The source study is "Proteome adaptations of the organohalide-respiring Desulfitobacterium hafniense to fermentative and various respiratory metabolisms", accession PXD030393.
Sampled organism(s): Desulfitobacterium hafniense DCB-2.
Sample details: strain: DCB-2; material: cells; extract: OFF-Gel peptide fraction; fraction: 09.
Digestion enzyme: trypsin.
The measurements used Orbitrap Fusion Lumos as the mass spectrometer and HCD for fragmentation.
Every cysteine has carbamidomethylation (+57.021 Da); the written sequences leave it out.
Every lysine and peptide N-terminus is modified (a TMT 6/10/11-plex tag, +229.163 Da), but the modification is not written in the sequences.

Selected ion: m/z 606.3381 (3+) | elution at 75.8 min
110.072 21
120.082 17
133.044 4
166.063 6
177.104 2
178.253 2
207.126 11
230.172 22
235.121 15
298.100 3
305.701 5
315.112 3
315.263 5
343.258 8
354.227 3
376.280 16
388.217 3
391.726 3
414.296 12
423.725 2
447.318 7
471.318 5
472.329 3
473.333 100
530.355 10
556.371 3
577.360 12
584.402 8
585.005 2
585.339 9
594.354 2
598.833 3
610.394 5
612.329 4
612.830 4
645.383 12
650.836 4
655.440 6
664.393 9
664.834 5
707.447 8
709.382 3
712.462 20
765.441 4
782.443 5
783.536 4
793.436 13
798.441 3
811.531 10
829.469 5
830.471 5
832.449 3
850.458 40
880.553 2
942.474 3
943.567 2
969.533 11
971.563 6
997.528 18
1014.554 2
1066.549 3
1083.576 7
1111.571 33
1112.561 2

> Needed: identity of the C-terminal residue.
Residue: lysine (K).

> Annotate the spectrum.
376.28,y1 +K
447.32,y2 +A
594.35,y3 +M(ox)
709.38,y4 +D
423.73,y5(2+) +H
343.26,b1 +L
414.30,b2 +A
471.32,b3 +G
584.40,b4 +L
655.44,b5 +A
712.46,b6 +G
811.53,b7 +V
971.56,b8 +C
612.33,b10(2+) +HD
530.36,y3-64
645.38,y4-64
782.44,y5-64
391.73,y5-64(2+)
942.47,y6-64
315.26,a1
783.54,a7
943.57,a8
585.01,p-64(3+)
110.07,imm. H
133.04,imm. C(cam)
230.17,intact tag
612.83,b10(2+) M+1

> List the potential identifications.
LAGLAGVCHDM(ox)AK
Conf.: firm, 99%
Likely also present: LAYSEGFNPHPK (3+, m/z 606.68): y2 473.33, b3 577.36, y3 610.39, b4 664.39, y4 707.45, b5 793.44, b6 850.46, b7 997.53, b8 1111.57